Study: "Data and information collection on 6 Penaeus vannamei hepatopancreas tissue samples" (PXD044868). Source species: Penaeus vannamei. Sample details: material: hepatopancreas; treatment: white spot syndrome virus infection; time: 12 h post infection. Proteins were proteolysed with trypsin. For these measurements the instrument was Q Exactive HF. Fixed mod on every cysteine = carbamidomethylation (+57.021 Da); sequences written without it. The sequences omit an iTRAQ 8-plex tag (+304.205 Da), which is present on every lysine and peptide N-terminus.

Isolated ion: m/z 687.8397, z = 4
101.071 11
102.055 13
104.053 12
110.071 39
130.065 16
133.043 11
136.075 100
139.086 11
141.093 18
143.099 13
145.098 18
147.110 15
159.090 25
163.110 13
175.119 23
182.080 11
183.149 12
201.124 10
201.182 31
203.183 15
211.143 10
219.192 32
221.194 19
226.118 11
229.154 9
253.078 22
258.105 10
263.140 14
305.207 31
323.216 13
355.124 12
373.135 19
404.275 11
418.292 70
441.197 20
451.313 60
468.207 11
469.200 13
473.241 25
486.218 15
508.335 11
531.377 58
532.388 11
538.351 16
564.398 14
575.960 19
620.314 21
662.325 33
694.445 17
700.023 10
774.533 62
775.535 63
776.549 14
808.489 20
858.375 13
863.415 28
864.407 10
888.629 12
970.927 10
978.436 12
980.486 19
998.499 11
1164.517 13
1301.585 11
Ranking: {"LLYNPQGYGHHWDGWFGPSGR": "99%"}
Calculated mass: 2747.3300 Da
Bond coverage: 12 of 20
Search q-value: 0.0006
Order not shown by the fragments: P5-Q6, G7-H10, G14-W15, G17-G20
Labelled peaks:
m/z 101.071: imm Q
m/z 110.071: imm H
m/z 136.075: imm Y
m/z 159.090: imm W
m/z 175.119: y1
m/z 418.292: b1
m/z 473.241: y5
m/z 531.377: b2
m/z 620.314: y6
m/z 694.445: b3
m/z 808.489: b4
m/z 858.375: y15²⁺
m/z 863.415: y8
m/z 970.927: y17²⁺
m/z 978.436: y9
m/z 1164.517: y10
m/z 1301.585: y11